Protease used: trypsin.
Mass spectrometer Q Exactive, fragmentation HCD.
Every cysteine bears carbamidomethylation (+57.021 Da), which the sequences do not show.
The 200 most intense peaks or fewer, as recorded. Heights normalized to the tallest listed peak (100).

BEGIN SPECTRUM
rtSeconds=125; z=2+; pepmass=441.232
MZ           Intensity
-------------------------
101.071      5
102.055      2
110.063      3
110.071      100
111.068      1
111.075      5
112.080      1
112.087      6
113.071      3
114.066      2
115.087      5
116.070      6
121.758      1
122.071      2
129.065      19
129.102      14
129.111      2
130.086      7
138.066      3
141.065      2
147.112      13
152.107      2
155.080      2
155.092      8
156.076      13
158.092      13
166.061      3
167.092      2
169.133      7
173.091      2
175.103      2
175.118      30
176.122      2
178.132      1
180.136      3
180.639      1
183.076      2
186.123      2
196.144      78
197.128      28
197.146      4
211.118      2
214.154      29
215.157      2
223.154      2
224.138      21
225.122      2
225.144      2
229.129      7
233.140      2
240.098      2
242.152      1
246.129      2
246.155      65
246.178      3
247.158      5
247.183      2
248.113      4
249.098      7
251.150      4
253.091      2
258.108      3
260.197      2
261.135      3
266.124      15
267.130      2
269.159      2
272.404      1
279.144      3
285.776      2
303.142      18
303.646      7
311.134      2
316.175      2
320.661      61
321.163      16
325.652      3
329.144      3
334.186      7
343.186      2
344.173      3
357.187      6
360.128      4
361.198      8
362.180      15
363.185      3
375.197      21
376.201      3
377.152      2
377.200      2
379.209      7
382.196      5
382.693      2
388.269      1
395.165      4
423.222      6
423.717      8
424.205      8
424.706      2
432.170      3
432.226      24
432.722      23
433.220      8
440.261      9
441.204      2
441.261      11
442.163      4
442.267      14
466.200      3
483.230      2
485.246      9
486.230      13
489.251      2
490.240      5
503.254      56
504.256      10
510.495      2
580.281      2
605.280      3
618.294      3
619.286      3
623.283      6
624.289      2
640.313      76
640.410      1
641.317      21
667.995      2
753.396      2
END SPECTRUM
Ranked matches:
  QIHQEAR (near certain, 99%)
Modified residues: none; Bond coverage: 6 of 6; Measured neutral mass: 880.449 Da
Labelled peaks:
a1	101.071
Imm-E	102.055
Imm-H	110.071
Imm-H isotope	111.075
Imm-R-NH3	112.087
y1-NH3	158.092
y1	175.118
y1 isotope	176.122
a2	214.154
a2 isotope	215.157
internal-IH-CO	223.154
b2-H2O	224.138
b2-NH3	225.122
b2-H2O isotope	225.144
y2-NH3	229.129
internal-QE-H2O	240.098
b2	242.152
y2	246.155
y2 isotope	247.158
internal-IH	251.150
internal-QE	258.108
internal-HQ	266.124
internal-QEA-H2O	311.134
y5^2	320.661
y5^2 isotope	321.163
internal-QEA	329.144
y3-H2O	357.187
b3-H2O	361.198
b3-NH3	362.180
b3-NH3 isotope	363.185
y3	375.197
y3 isotope	376.201
internal-HQE-H2O	377.152
y6^2	377.200
b3	379.209
internal-HQE	395.165
precursor-H2O^2	432.226
precursor-NH3^2	432.722
precursor-NH3^2 isotope	433.220
internal-HQEA	466.200
y4-H2O	485.246
y4-NH3	486.230
b4-H2O	489.251
b4-NH3	490.240
y4	503.254
y4 isotope	504.256
b5-H2O	618.294
b5-NH3	619.286
y5-NH3	623.283
y5-NH3 isotope	624.289
y5	640.313
y5 isotope	641.317
y6	753.396